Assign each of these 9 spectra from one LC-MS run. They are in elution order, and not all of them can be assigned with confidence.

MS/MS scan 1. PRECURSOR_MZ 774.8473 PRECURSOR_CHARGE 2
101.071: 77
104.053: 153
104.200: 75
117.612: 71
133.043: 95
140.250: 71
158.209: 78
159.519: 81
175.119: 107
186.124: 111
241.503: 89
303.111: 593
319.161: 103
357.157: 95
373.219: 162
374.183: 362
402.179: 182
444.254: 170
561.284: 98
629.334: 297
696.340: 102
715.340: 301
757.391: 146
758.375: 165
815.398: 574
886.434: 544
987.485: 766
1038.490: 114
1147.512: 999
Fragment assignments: 101.071 is imm. Q | 104.053 is imm. M | 133.043 is imm. C(cam) | 175.119 is y1 | 303.111 is b3 | 373.219 is y3 | 374.183 is a4 | 402.179 is b4 | 444.254 is y4 | 629.334 is y6 | 758.375 is y7 | 815.398 is y8 | 886.434 is y9 | 987.485 is y10 | 1147.512 is y11
Peptide call: MGNVC[+57.0215]TAGEGQAPTR
Chance of being right: 99%
Also possible: nothing close
PTMs: carbamidomethylation on C5; Protein match: acetyl-CoA C-acetyltransferase (LOC116304251, A0A6P8IS66); Protein positions: 84-98; Residues the ladder does not order: M1-N3, G10-Q11, P13-T14

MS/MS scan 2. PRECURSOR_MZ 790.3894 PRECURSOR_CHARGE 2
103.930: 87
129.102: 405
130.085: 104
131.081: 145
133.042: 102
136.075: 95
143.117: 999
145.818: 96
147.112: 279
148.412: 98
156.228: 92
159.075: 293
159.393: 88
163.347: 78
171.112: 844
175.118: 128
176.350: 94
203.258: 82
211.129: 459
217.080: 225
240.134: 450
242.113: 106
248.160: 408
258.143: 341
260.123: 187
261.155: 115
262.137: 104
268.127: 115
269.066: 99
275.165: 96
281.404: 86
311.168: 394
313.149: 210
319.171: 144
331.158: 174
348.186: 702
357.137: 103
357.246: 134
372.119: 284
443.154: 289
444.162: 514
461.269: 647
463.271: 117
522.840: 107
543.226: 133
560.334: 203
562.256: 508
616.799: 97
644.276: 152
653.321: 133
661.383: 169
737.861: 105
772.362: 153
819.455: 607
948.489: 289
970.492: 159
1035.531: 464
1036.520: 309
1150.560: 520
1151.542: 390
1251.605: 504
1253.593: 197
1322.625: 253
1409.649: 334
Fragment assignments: 129.102 is y1-18 | 130.085 is y1-17 | 131.081 is int(SA-28) | 143.117 is a2 | 147.112 is y1 | 159.075 is int(SA) | 171.112 is b2 | 217.080 is int(TD) | 240.134 is b3-18 | 242.113 is int(SAT-18) | 258.143 is b3 | 260.123 is int(SAT) | 261.155 is y2 | 311.168 is b4-18 | 331.158 is y3-17 | 348.186 is y3 | 461.269 is y4 | 560.334 is y5 | 653.321 is y13-17(2+) | 661.383 is y6 | 819.455 is y8 | 948.489 is y9 | 1035.531 is y10 | 1150.560 is y11 | 1251.605 is y12 | 1322.625 is y13 | 1409.649 is y14
Peptide call: AVSATDSEGTTVLSNK
Chance of being right: 99%
Also possible: nothing close
PTMs: none; Protein match: Dolichyl-diphosphooligosaccharide--protein glycosyltransferase subunit 2 (LOC116290094, A0A6P8HJS3); Protein positions: 307-322; Residues the ladder does not order: A1-V2, G9-T10

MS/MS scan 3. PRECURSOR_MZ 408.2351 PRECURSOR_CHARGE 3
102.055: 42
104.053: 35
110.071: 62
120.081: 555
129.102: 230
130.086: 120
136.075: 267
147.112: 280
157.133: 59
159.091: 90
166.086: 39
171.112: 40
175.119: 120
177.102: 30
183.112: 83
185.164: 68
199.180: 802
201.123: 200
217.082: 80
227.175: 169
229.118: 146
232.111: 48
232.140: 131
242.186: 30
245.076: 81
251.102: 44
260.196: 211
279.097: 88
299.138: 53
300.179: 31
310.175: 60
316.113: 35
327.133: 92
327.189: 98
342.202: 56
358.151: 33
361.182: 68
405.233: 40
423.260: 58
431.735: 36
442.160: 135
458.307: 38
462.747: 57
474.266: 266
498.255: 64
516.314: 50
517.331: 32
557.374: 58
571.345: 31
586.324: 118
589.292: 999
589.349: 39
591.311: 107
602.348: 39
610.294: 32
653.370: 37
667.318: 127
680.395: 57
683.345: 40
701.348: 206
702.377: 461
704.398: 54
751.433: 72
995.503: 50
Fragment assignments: 102.055 is imm. E | 129.102 is y1-18 | 130.086 is y1-17 | 136.075 is imm. Y | 147.112 is y1 | 199.180 is a2 | 227.175 is b2 | 242.186 is y2-18 | 260.196 is y2 | 316.113 is int(DEA) | 342.202 is b3 | 431.735 is y7-18(2+) | 498.255 is y8(2+) | 517.331 is y4 | 680.395 is y5 | 751.433 is y6 | 995.503 is y8
Peptide call: LIDEAYKELK at M+1
Chance of being right: 90%
Also possible: nothing close
PTMs: none; Protein match: Succinate dehydrogenase [ubiquinone] flavoprotein subunit, mitochondrial (LOC116293155, A0A6P8HUS3); Protein positions: 538-547; Residues the ladder does not order: K7-E8

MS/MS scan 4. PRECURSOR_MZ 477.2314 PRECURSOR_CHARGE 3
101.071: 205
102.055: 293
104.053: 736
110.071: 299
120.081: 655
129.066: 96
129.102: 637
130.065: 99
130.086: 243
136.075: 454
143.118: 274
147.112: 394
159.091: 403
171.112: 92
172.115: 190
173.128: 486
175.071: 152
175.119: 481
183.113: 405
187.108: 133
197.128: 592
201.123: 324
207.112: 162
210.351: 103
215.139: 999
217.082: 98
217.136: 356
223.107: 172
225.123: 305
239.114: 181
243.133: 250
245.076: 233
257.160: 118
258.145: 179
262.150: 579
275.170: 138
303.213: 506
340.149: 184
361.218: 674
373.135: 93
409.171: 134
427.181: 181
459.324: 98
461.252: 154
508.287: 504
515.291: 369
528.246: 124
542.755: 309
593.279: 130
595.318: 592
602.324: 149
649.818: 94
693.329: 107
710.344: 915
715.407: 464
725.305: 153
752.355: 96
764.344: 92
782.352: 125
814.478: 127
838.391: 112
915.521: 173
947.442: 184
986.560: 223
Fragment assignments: 101.071 is imm. Q | 102.055 is imm. E | 104.053 is imm. M | 110.071 is imm. H | 129.102 is y1-18 | 130.086 is y1-17 | 147.112 is y1 | 159.091 is imm. W | 217.136 is a2 | 257.160 is y2-18 | 258.145 is y2-17 | 275.170 is y2 | 461.252 is y3 | 542.755 is y8(2+) | 593.279 is y9(2+) | 649.818 is y10(2+) | 947.442 is y7
Peptide call: MLTHDEELWQK
Chance of being right: 99%
Also possible: nothing close
PTMs: none; Protein match: Major vault protein (LOC116290889, A0A6P8HMK9); Protein positions: 435-445; Residues the ladder does not order: D5-L8

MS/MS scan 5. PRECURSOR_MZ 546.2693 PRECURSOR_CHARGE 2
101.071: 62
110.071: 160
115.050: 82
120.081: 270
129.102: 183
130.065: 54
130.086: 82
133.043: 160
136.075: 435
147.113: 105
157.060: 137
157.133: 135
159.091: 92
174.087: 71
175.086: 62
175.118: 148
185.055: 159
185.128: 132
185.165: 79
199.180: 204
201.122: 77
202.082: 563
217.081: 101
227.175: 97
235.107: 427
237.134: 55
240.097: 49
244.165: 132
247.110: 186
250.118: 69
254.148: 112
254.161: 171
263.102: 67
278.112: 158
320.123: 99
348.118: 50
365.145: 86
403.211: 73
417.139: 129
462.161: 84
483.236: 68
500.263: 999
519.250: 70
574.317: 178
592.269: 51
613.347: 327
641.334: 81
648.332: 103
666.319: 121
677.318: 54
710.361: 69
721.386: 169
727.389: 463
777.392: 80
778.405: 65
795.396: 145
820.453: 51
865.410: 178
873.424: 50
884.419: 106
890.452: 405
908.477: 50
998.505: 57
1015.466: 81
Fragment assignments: 136.075 is imm. Y | 174.087 is a2 | 185.055 is b2-17 | 202.082 is b2 | 247.110 is y2 | 250.118 is int(YN-28) | 254.161 is int(PR) | 278.112 is int(YN) | 348.118 is b3-17 | 365.145 is b3 | 403.211 is y3 | 462.161 is b4-17 | 483.236 is y4-17 | 500.263 is y4 | 592.269 is b5 | 613.347 is y5 | 710.361 is y6-17 | 727.389 is y6 | 873.424 is y7-17 | 890.452 is y7
Peptide call: NSYNLPRPM
Chance of being right: 99%
Also possible: nothing close
PTMs: none; Protein match: 60S ribosomal protein L4-like (LOC116300912, A0A6P8IGA8); Protein positions: 273-281; Residues the ladder does not order: N1-S2, P8-M9

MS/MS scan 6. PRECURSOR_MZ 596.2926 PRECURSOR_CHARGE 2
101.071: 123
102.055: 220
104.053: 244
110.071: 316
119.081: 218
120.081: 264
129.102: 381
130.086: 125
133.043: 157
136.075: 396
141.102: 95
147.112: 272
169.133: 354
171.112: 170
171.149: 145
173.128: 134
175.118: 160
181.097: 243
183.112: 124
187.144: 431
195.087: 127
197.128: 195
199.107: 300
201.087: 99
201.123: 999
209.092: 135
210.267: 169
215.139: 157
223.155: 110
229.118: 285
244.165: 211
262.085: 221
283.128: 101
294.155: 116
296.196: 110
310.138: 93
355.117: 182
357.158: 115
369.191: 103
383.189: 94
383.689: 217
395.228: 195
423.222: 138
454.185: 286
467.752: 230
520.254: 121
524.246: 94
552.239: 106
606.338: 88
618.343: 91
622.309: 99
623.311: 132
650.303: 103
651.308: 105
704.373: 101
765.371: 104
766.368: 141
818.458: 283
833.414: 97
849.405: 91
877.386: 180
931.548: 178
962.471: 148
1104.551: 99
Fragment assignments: 102.055 is imm. E | 129.102 is y1-18 | 130.086 is y1-17 | 133.043 is imm. C(cam) | 147.112 is y1 | 201.123 is a2 | 229.118 is b2 | 520.254 is y4 | 704.373 is y6 | 833.414 is y7
Peptide call: DLEEAINC[+57.0215]VK at M+1
Chance of being right: 90%
Also possible: nothing close
PTMs: carbamidomethylation on C8; Protein match: Eukaryotic translation initiation factor 4 gamma 2 (LOC116289948, A0A6P8HAW6); Protein positions: 1238-1247; Residues the ladder does not order: D1-L2, A5-I6, N7-V9

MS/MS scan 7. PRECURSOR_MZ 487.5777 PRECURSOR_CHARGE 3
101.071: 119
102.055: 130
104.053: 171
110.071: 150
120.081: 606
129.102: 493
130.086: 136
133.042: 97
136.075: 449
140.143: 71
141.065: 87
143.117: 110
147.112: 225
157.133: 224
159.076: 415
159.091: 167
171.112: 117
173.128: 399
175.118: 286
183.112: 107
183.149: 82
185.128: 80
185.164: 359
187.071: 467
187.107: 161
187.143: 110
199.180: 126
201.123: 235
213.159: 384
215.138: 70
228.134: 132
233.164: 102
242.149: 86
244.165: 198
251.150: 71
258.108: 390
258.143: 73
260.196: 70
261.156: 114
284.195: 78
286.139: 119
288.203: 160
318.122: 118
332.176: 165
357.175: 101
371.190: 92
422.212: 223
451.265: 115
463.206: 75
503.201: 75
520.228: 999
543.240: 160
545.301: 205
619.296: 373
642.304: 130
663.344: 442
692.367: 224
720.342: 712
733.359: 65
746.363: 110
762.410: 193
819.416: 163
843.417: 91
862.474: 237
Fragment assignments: 101.071 is imm. Q | 133.042 is imm. C(cam) | 159.076 is a2 | 175.118 is y1 | 187.071 is b2 | 242.149 is int(ALG) | 258.108 is b3 | 258.143 is int(TVG) | 286.139 is int(LGD) | 318.122 is y2-17 | 357.175 is int(ALGD) | 371.190 is b4 | 463.206 is y3 | 503.201 is y4-17 | 520.228 is y4 | 543.240 is b6 | 619.296 is y5 | 642.304 is b7 | 720.342 is y6 | 819.416 is y7
Peptide call: DAALGDVVTVGQC[+57.0215]R
Chance of being right: 99%
Also possible: nothing close
PTMs: carbamidomethylation on C13; Protein match: Small ribosomal subunit protein uS17 (LOC116298382, A0A6P8ICF9); Protein positions: 118-131; Residues the ladder does not order: D1-A2, G5-D6, Q12-C13

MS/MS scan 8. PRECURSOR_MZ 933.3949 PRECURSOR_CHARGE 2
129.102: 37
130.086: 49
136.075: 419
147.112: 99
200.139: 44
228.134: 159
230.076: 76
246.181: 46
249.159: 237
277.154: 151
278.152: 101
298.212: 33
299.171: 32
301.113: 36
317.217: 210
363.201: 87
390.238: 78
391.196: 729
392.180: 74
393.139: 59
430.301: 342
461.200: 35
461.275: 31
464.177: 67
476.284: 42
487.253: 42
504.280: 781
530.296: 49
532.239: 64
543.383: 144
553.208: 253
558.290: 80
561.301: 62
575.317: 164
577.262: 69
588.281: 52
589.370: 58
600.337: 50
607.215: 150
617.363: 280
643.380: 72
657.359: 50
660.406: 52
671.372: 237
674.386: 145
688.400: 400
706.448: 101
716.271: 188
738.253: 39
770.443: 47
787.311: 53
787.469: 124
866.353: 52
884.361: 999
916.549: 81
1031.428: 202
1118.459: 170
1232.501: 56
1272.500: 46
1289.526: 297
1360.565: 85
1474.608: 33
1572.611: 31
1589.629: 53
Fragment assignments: 129.102 is y1-18 | 130.086 is y1-17 | 136.075 is imm. Y | 147.112 is y1 | 230.076 is int(ND) | 249.159 is a2 | 277.154 is b2 | 278.152 is y2 | 301.113 is int(NDA) | 363.201 is a3 | 391.196 is b3 | 393.139 is int(YND) | 464.177 is int(YNDA) | 553.208 is y4 | 577.262 is b5 | 607.215 is int(PAYC[+57.0215]D) | 716.271 is y5 | 738.253 is int(PAYC[+57.0215]DM) | 787.311 is y6 | 866.353 is y7-18 | 884.361 is y7 | 1031.428 is y8 | 1118.459 is y9 | 1232.501 is y10 | 1272.500 is y11-17 | 1289.526 is y11 | 1360.565 is y12 | 1572.611 is y14-17 | 1589.629 is y14
Peptide call: IYNDAGNSFPAYC[+57.0215]DMK
Chance of being right: 75%
Also possible: something unlisted [25%]

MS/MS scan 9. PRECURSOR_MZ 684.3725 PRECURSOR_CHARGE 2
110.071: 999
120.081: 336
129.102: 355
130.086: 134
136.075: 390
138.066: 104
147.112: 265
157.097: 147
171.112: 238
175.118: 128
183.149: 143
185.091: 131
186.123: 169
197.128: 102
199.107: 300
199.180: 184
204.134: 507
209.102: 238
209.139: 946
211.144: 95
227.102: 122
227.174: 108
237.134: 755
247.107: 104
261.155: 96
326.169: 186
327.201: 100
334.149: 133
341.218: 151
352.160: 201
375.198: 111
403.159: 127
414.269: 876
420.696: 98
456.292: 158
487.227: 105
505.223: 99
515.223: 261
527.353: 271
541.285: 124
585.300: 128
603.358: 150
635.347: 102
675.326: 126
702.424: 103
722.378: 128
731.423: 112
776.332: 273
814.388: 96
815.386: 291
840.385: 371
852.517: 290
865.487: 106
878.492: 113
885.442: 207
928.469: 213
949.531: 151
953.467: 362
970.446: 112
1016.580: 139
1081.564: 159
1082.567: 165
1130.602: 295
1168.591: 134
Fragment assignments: 110.071 is imm. H | 129.102 is y1-18 | 130.086 is y1-17 | 136.075 is imm. Y | 147.112 is y1 | 171.112 is int(IG) | 183.149 is int(PL-28) | 186.123 is y2-18 | 204.134 is y2 | 209.139 is a2 | 211.144 is int(PL) | 237.134 is b2 | 326.169 is int(PLD) | 334.149 is b3-18 | 352.160 is b3 | 414.269 is y4 | 420.696 is b7(2+) | 487.227 is a4 | 515.223 is b4 | 527.353 is y5 | 840.385 is b7 | 852.517 is y8 | 953.467 is b8 | 1130.602 is y10
Peptide call: HVDYPLDLPIGK at M+1
Chance of being right: 99%
Also possible: nothing close
PTMs: none; Protein match: Ubiquitin carboxyl-terminal hydrolase (LOC116305570, A0A6P8IWA9); Protein positions: 678-689; Residues the ladder does not order: H1-V2, P5-D7, P9-I10

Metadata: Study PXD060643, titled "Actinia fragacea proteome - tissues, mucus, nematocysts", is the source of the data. organism=Actinia fragacea. Sample details: material: nematocysts; extract: SDT buffer protein extract, trypsin digest. The digest was prepared with trypsin. For these measurements the instrument was Q Exactive HF.